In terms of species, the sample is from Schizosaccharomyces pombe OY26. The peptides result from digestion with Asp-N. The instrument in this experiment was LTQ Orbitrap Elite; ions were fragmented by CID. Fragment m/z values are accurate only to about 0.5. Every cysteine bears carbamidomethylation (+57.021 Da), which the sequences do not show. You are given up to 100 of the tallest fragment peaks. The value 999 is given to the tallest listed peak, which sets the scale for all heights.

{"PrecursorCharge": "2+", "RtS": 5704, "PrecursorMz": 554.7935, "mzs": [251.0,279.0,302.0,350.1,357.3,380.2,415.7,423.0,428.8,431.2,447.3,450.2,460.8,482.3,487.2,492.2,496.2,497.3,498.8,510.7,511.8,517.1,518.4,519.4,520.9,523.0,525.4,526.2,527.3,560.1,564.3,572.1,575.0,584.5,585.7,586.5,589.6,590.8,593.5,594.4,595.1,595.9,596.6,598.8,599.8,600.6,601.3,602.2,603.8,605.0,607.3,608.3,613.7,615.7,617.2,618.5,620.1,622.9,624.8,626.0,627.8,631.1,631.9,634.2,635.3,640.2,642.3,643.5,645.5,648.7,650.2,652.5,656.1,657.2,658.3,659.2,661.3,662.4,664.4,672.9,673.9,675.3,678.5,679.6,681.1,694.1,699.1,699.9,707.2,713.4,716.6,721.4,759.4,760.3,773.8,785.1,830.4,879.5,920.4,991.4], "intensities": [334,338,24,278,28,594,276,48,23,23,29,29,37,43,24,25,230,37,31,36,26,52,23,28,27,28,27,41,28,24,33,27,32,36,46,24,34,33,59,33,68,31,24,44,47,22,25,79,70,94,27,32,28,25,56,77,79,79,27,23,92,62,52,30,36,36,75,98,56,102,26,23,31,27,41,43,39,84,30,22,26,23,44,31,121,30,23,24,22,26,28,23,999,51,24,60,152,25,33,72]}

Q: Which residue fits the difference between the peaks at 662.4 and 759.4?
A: Difference 97.0, in line with proline (P) (residue mass 97.1).

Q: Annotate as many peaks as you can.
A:
y(4): 492.2
y(6) +LG: 662.4
y(7) +P: 759.4
y(7)^2+: 380.2
y(8) +A: 830.4
y(8)^2+: 415.7
b(2) +DY: 279.0
b(3) +A: 350.1
b(6) +PLG: 617.2
b(8) +RF: 920.4
b(9) +A: 991.4
b(9)^2+: 496.2
a(2): 251.0
y(7) M+1: 760.3

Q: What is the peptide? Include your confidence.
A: DYAPLGRFAV (high, 99%)

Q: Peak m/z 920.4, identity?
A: The ion b(8) gives the peak at m/z 920.4; it corresponds to the first 8 residues (DYAPLGRF), charge 1+.

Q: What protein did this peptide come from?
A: Elongation factor 1-alpha-A (tef101, P0CT53), residues 415 to 424 (shared; other genes: 1).